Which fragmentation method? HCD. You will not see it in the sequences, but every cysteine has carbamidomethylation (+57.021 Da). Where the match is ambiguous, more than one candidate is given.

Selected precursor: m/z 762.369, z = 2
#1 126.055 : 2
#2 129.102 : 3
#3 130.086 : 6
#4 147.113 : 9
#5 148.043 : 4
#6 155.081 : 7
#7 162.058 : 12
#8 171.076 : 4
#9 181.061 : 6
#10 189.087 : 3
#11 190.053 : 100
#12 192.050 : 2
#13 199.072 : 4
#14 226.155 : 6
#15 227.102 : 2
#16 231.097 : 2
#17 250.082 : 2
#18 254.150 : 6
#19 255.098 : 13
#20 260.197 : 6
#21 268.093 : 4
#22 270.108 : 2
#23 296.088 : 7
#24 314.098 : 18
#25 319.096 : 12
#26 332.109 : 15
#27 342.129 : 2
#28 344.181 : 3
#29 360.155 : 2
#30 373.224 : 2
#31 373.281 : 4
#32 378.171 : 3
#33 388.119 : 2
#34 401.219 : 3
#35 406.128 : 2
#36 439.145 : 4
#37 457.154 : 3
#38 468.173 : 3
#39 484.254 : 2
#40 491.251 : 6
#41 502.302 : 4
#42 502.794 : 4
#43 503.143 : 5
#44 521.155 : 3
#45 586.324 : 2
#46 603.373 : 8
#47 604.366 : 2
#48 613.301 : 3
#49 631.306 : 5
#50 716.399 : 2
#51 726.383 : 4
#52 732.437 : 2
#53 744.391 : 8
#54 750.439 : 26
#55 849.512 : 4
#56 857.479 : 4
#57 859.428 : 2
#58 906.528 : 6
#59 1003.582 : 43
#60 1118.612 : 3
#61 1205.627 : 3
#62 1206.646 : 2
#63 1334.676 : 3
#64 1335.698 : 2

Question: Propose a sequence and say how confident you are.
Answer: [Acetyl]-M[Oxidation]ESDPGVFTELIK (prob. 0.99)

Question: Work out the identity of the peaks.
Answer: 190.053 is b1 | 1003.582 is y9 | 750.439 is y6 | 314.098 is internal-ESD-H2O | 332.109 is internal-ESD | 255.098 is b2-CH4SO | 319.096 is b2 | 162.058 is a1 | 147.113 is y1 | 603.373 is y5 | 155.081 is internal-PG | 906.528 is y8 | 260.197 is y2 | 130.086 is y1-NH3 | 491.251 is internal-FTEL | 254.150 is internal-PGV | 503.143 is b4-H2O | 631.306 is internal-PGVFTE | 373.281 is y3 | 849.512 is y7 | 344.181 is internal-TEL | 457.154 is b4-CH4SO | 1118.612 is y10 | 401.219 is internal-PGVF | 521.155 is b4 | 129.102 is y1-H2O | 1334.676 is y12 | 406.128 is b3 | 342.129 is b3-CH4SO | 388.119 is b3-H2O | 231.097 is internal-TE | 270.108 is internal-DPG